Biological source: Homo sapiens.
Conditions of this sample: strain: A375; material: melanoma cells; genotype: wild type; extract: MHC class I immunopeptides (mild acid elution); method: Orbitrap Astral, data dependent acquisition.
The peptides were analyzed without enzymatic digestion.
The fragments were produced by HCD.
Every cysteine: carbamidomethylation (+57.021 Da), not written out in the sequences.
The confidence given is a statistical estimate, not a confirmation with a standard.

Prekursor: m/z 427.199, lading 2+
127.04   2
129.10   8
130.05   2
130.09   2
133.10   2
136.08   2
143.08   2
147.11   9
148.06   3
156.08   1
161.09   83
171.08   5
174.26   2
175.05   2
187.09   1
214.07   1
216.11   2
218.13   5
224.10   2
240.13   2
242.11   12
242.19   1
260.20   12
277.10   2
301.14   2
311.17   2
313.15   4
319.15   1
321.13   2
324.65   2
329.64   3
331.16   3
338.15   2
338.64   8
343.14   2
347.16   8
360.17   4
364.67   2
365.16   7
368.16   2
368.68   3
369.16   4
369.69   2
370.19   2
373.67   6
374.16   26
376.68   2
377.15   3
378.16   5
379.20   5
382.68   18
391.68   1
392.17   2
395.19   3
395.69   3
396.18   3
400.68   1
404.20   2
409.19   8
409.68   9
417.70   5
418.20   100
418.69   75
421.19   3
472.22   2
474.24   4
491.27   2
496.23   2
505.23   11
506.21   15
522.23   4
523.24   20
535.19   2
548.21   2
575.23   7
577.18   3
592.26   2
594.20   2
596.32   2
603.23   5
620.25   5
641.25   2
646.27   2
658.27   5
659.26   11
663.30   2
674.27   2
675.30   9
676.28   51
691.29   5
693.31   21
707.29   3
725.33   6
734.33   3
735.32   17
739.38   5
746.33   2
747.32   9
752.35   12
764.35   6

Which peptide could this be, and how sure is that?
KSDSSTSAA (prob. 95%)

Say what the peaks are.
143.08 is y2-H2O | 161.09 is y2 | 313.15 is b3-H2O | 331.16 is b3 | 338.15 is b7-H2O++ | 338.64 is b7-NH3++ | 347.16 is b7++ | 373.67 is b8-H2O++ | 374.16 is b8-NH3++ | 382.68 is b8++ | 418.20 is b4 | 418.69 is precursor-NH3++ | 505.23 is b5 | 523.24 is y6 | 620.25 is y7-H2O | 675.30 is b7-H2O | 676.28 is b7-NH3 | 693.31 is b7 | 707.29 is y8-H2O | 746.33 is b8-H2O | 747.32 is b8-NH3 | 764.35 is b8

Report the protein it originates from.
Peroxisome assembly protein 26 (PEX26, Q7Z412), residues 2 to 10.

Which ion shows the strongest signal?
Identity of m/z 418.20: b4 - the first 4 residues (KSDS), charge 1+.

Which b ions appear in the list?
b3, b4, b5, b7 and b8.

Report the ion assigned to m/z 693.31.
m/z 693.31 is identified as b7, representing the first 7 residues (KSDSSTS), charge 1+.